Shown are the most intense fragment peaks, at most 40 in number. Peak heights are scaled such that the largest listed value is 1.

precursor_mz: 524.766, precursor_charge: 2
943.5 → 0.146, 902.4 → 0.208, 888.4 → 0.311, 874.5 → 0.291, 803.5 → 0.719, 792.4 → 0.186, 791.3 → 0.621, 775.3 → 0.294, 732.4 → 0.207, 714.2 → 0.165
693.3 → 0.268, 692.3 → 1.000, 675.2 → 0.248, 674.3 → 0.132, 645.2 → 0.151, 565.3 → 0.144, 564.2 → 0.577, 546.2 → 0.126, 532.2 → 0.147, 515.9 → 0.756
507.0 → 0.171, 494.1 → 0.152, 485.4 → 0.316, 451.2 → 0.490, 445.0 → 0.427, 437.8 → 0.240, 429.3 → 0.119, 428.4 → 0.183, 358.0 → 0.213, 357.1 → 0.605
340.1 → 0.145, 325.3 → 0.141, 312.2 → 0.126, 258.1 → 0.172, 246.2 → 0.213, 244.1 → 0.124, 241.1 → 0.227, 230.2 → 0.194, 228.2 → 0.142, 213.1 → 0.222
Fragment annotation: 451.2 [y3]; 564.2 [y4]; 692.3 [y5]; 791.3 [y6]; 888.4 [y7]; 445.0 [y7++]; 258.1 [b2]; 357.1 [b3]; 874.5 [b7]; 546.2 [y4-H2O]; 674.3 [y5-H2O]; 675.2 [y5-NH3]; 230.2 [a2]; 515.9 [prec-H2O++]; 358.0 [b3 13C]; 565.3 [y4 13C]; 693.3 [y5 13C]; 792.4 [y6 13C]
Rank 1: C(+57.02)PVQIFER
Confidence in the match: high
Could also be: none close
Modified residues: carbamidomethylation on C1
Formula: C46H73N13O13S
Calculated mass: 1047.5172 Da
Share of listed intensity explained: 60%
Species: Bacillus subtilis
Stretches of unproven order: F6-E7

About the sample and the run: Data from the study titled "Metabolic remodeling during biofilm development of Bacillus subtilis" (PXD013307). Species: Bacillus subtilis subsp. subtilis NCIB 3610 = ATCC 6051 = DSM 10. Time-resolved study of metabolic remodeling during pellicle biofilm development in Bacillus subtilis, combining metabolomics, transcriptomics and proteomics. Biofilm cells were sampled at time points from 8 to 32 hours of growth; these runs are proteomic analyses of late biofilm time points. Experimental condition: strain: NCIB 3610; material: pellicle biofilm cells; time: 28 h. Digest: trypsin. Tandem mass spectra were obtained by HCD. Fragment m/z values are accurate only to about 0.5.